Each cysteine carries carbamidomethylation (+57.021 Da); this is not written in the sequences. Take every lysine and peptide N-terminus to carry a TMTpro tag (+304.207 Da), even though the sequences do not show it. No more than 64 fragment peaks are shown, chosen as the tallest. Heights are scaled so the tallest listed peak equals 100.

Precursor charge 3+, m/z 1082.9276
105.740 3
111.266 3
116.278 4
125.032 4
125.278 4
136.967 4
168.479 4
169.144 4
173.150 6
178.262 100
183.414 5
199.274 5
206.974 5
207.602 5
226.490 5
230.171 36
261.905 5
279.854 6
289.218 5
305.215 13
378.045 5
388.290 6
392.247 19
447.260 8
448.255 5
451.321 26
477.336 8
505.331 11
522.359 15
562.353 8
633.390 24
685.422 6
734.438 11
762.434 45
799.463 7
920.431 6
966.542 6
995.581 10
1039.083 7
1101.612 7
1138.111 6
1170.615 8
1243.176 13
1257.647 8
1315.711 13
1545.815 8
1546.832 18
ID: SLGAEPLEVDLKESGEGQGGYAK, secure, 99%
Molecular formula: C124[13C]21H235N29[15N]6O47
Calculated mass: 3245.7601 Da
Precursor error: +0.3 ppm
Matched intensity: 50%
Bonds covered: 14 of 22
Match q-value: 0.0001
From protein: NAD(P) transhydrogenase, mitochondrial (Nnt, Q61941)
Taxon: Mus musculus
Residues whose order the peaks leave open: P6-L7, V9-D10, L11-E13, G15-Q18
Peak assignments: b5 762.434, y1 451.321, b4 633.390, b1 392.247, y2 522.359, tag ion 305.215, b10 1315.711, y18²⁺ 1243.176, b2 505.331, a5 734.438, b13²⁺ 995.581, y9 1170.615, a2 477.336, b3 562.353, y10 1257.647, b8 1101.612, b14²⁺ 1039.083, y5 799.463, y3 685.422, y16²⁺ 1138.111, y13²⁺ 966.542

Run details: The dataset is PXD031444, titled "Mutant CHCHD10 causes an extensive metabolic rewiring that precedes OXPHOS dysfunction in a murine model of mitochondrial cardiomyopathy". The sample analysed here came from Mus musculus. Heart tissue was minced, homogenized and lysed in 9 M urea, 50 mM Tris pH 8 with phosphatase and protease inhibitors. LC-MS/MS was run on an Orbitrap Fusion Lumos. Conditions of this sample: material: heart. Proteolysis: trypsin. Precursors were fragmented using HCD; instrument: Orbitrap Fusion Lumos.